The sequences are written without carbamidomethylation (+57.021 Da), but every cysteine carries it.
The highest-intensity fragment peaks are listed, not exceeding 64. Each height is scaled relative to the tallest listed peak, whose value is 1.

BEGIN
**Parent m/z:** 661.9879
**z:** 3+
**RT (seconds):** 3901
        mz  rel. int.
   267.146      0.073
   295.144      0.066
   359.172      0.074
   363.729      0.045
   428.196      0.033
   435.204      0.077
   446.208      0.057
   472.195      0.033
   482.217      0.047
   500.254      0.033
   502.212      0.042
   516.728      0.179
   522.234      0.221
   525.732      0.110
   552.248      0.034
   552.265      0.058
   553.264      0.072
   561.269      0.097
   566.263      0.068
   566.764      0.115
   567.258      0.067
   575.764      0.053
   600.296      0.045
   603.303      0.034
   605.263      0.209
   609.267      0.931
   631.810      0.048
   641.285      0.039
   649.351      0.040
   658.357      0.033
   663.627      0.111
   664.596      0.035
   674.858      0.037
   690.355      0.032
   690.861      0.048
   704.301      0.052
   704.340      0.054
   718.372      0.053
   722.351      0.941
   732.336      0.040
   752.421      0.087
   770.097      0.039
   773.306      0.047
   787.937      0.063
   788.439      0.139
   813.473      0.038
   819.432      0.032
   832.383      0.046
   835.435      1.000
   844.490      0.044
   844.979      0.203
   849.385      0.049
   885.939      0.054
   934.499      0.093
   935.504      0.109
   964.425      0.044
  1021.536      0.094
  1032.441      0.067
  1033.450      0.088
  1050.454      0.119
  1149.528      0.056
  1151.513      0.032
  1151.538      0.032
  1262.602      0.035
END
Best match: MKDTEPFNSVLLSSMER
Assignment confidence: 0.99
Molecular formula: C84H138N22O29S2
Calculated monoisotopic mass: 1982.9441 Da
Error: -1.1 ppm
Intensity explained: 67%
Backbone bonds with an ion: 9 of 16
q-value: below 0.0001
Measured neutral mass: 1982.942 Da
Interpreted peaks: 435.204 [y3], 522.234 [y4], 609.267 [y5], 722.351 [y6], 835.435 [y7], 934.499 [y8], 1021.536 [y9], 690.355 [y12++], 605.263 [b5], 849.385 [b7], 482.217 [b8++], 1050.454 [b9], 525.732 [b9++], 1149.528 [b10], 1262.602 [b11], 631.810 [b11++], 704.340 [y6-H2O], 1032.441 [b9-H2O], 516.728 [b9-H2O++], 566.263 [b10-H2O++], 832.383 [b15-NH3++], 359.172 [internal PFN], 658.357 [internal PFNSVL], 690.861 [y12++ M+1], 935.504 [y8 M+1]

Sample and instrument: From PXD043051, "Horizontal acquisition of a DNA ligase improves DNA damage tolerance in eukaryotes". Source organism: Adineta vaga. Conditions of this sample: material: whole animal soluble protein extract. Proteins were cut into peptides with trypsin. The mass spectrometer used for acquisition was timsTOF Pro.